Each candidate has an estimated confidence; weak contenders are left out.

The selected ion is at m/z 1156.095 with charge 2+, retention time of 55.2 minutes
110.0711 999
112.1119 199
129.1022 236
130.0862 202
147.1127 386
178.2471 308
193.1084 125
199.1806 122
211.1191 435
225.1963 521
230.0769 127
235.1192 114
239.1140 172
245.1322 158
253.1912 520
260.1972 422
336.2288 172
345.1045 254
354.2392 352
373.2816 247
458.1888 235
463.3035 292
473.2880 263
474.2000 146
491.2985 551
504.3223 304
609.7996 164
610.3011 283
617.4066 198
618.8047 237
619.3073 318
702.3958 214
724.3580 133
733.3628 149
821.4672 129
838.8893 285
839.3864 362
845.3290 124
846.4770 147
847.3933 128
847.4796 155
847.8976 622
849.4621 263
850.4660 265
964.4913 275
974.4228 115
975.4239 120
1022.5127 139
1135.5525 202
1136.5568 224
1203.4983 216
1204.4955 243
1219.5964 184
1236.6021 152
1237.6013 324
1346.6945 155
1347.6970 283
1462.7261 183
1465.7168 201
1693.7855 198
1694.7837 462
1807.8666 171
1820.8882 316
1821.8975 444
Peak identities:
ion	m/z
y1 +K	147.1127
y2 +I	260.1972
y3 +L	373.2816
y4 +M	504.3223
y5 +I	617.4066
y7 +ND	846.4770
y12	1346.6945
b9	1022.5127
b10 +N	1136.5568
b11 +T	1237.6013
b11 2+	619.3073
b13 +LD	1465.7168
b13 2+	733.3628
b15 +ND	1694.7837
b15 2+	847.8976
b16 +I	1807.8666
y1-H2O	129.1022
y1-NH3	130.0862
b11-H2O	1219.5964
b11-H2O 2+	610.3011
b13-H2O 2+	724.3580
b15-H2O 2+	838.8893
b15-NH3 2+	839.3864
a2	199.1806
internal DN	230.0769
internal HP	235.1192
internal IM	245.1322
internal DND	345.1045
internal LDND	458.1888
internal NDIM	474.2000
imm H	110.0711
y7 iso1	847.4796
Candidate sequences:
1) IIT[Formyl]HPNFNGNTLDNDIMLIK, probability 75%
Observed mass: 2310.175 Da

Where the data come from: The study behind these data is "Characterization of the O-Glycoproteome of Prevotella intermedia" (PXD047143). The sample was sourced from Prevotella intermedia ATCC 25611 = DSM 20706. The sample: strain: ATCC 25611. Enzyme used for proteolysis: trypsin. Which instrument? Orbitrap Fusion Lumos.